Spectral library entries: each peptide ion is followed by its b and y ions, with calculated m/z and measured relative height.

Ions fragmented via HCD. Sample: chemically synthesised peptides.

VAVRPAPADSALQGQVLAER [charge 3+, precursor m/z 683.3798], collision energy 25
<pre>
171.113;28 "b2"
175.119;68 "y1"
304.162;85 "y2"
358.208;33 "y6++"
375.199;259 "y3"
426.282;47 "b4"
439.248;82 "b9++"
450.749;140 "y8++"
482.764;258 "b10++"
488.283;237 "y4"
507.291;145 "y9++"
518.283;311 "b11++"
542.809;32 "y10++"
574.825;202 "b12++"
587.351;201 "y5"
594.372;75 "b6"
638.854;104 "b13++"
667.365;129 "b14++"
715.410;99 "y6"
731.394;108 "b15++"
762.462;53 "b8"
772.431;999 "y7"
780.928;221 "b16++"
837.470;113 "b17++"
872.989;24 "b18++"
877.489;95 "b9"
900.490;702 "y8"
939.513;25 "y18++"
964.521;85 "b10"
1013.574;213 "y9"
1035.558;642 "b11"
1148.642;215 "b12"
1276.701;39 "b13"
</pre>

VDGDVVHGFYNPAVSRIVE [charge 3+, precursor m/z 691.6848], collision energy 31
<pre>
148.060;137 "y1"
215.103;238 "b2"
247.129;65 "y2"
272.124;60 "b3"
351.711;8 "y6++"
360.213;4 "y3"
387.151;128 "b4"
390.188;8 "b8++"
435.756;645 "y8++"
463.722;20 "b9++"
486.219;61 "b5"
492.777;10 "y9++"
516.314;52 "y4"
545.254;18 "b10++"
585.288;16 "b6"
602.275;105 "b11++"
603.346;496 "y5"
650.801;50 "b12++"
686.320;31 "b13++"
702.414;999 "y6"
722.347;87 "b7"
744.883;119 "y13++"
773.452;378 "y7"
779.368;56 "b8"
779.370;56 "b15++"
794.418;20 "y14++"
843.952;25 "y15++"
857.421;50 "b16++"
870.504;735 "y8"
901.465;13 "y16++"
913.963;54 "b17++"
926.437;140 "b9"
929.976;122 "y17++"
963.497;21 "b18++"
984.547;62 "y9"
987.489;130 "y18++"
1089.500;139 "b10"
1147.611;31 "y10"
1203.543;349 "b11"
1294.679;14 "y11"
1351.700;55 "y12"
1371.633;17 "b13"
1488.759;13 "y13"
</pre>

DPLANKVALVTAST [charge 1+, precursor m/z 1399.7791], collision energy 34
<pre>
213.087;132 "b2"
326.171;729 "b3"
397.208;883 "b4"
511.251;736 "b5"
639.346;449 "b6"
738.414;999 "b7"
809.452;572 "b8"
889.535;73 "y9"
922.536;327 "b9"
1003.578;49 "y10"
1021.604;185 "b10"
</pre>

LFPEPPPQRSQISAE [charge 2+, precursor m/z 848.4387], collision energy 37
<pre>
148.060;105 "y1"
219.098;84 "y2"
261.160;124 "b2"
306.130;38 "y3"
358.213;25 "b3"
419.214;14 "y4"
487.255;43 "b4"
508.262;149 "y9++"
531.790;68 "b9++"
556.788;999 "y10++"
605.315;863 "y11++"
790.405;43 "y7"
918.464;41 "y8"
1015.517;597 "y9"
1062.573;29 "b9"
1112.569;534 "y10"
1209.622;951 "y11"
1277.664;6 "b11"
1338.665;35 "y12"
1435.718;107 "y13"
</pre>

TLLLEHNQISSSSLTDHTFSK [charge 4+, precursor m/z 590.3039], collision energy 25
<pre>
147.113;8 "y1"
215.139;140 "b2"
234.145;8 "y2"
310.164;5 "y5++"
328.223;28 "b3"
418.201;6 "y7++"
475.259;27 "b8++"
518.259;20 "y9++"
561.775;35 "y10++"
596.955;45 "y16+++"
605.291;29 "y11++"
639.969;68 "y17+++"
648.807;114 "y12++"
677.664;213 "y18+++"
705.349;37 "y13++"
715.359;999 "y19+++"
734.347;14 "y6"
753.053;32 "y20+++"
769.378;9 "y14++"
826.400;9 "y15++"
835.394;46 "y7"
894.929;17 "y16++"
948.479;6 "y8"
949.510;26 "b8"
959.451;17 "y17++"
1035.510;7 "y9"
1296.607;6 "y12"
</pre>

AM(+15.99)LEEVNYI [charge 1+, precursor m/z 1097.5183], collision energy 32
<pre>
219.080;999 "b2"
295.165;125 "y2"
332.164;691 "b3"
409.208;24 "y3"
461.206;552 "b4"
590.249;606 "b5"
689.317;284 "b6"
803.360;115 "b7"
966.424;134 "b8"
</pre>

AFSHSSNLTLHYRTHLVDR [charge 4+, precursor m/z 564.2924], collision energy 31
<pre>
175.119;298 "y1"
219.113;203 "b2"
389.214;48 "y3"
399.548;251 "y9+++"
437.242;100 "y10+++"
443.204;28 "b4"
470.925;39 "y11+++"
473.225;42 "b9++"
502.298;37 "y4"
530.288;469 "y8++"
546.634;30 "y13+++"
575.645;148 "y14+++"
598.818;999 "y9++"
604.655;368 "y15+++"
650.342;422 "y16+++"
655.360;731 "y10++"
679.352;580 "y17+++"
705.884;587 "y11++"
728.375;103 "y18+++"
731.311;171 "b7"
740.405;45 "y6"
762.426;151 "y12++"
819.447;124 "y13++"
844.395;143 "b8"
862.963;158 "y14++"
906.479;505 "y15++"
945.442;53 "b9"
1058.526;38 "b10"
</pre>

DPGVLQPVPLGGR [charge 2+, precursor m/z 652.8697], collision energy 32
<pre>
175.119;120 "y1"
213.087;158 "b2"
270.108;460 "b3"
289.162;23 "y3"
369.177;303 "b4"
482.261;241 "b5"
499.299;239 "y5"
595.356;18 "y12++"
598.367;15 "y6"
610.320;138 "b6"
695.420;999 "y7"
707.372;12 "b7"
806.441;132 "b8"
823.478;312 "y8"
936.562;666 "y9"
1035.631;35 "y10"
1092.652;54 "y11"
</pre>

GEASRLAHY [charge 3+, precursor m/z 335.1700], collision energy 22
<pre>
182.081;81 "y1"
187.071;120 "b2"
319.140;46 "y2"
330.185;33 "y5++"
373.701;126 "y6++"
390.177;33 "y3"
409.219;999 "y7++"
473.741;61 "y8++"
503.261;19 "y4"
685.363;13 "b7"
</pre>

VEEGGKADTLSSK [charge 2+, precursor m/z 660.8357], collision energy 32
<pre>
147.113;209 "y1"
229.118;841 "b2"
234.145;343 "y2"
321.177;392 "y3"
358.161;97 "b3"
415.182;17 "b4"
434.261;65 "y4"
453.748;60 "y9++"
472.204;24 "b5"
482.259;351 "y10++"
535.309;290 "y5"
546.780;999 "y11++"
600.299;24 "b6"
611.302;676 "y12++"
650.336;190 "y6"
671.336;47 "b7"
721.373;518 "y7"
786.363;126 "b8"
849.468;110 "y8"
887.411;56 "b9"
906.489;216 "y9"
963.511;637 "y10"
1000.495;89 "b10"
1087.527;68 "b11"
1092.553;699 "y11"
1174.559;59 "b12"
1221.596;103 "y12"
</pre>